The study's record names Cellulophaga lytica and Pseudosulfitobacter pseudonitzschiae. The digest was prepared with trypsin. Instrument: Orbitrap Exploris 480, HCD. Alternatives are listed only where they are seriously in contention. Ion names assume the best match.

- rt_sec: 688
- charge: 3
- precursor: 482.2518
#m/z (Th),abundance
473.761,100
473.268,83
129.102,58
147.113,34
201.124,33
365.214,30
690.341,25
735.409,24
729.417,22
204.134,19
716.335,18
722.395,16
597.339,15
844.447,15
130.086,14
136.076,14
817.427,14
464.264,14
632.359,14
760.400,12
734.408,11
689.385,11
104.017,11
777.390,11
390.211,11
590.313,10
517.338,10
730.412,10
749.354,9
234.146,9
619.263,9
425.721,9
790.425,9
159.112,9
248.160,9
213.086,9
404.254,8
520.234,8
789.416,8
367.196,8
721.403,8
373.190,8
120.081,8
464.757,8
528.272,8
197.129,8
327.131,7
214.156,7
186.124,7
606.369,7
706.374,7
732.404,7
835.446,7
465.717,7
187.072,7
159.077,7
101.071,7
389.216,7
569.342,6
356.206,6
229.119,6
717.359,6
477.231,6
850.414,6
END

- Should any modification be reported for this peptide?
  No, none to report.

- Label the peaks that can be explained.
  129.102 y1-H2O, 147.113 y1, 365.214 y6 2+, 729.417 y6, 716.335 b6, 844.447 y7, 130.086 y1-NH3, 632.359 y5, 390.211 b3, 517.338 y4, 404.254 y3, 373.190 b3-NH3, 120.081 imm. F, 528.272 y9 2+, 327.131 int(PND), 356.206 y6-H2O 2+

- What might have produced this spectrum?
  KFNPNDPDIKEK (secure, 99%)

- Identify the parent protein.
  histidine kinase (Celly_1623, F0RAA3, Cellulophaga lytica), residues 289 to 300.

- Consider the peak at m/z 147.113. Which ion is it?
  m/z 147.113, ion y1, the last residue (K), charge 1+.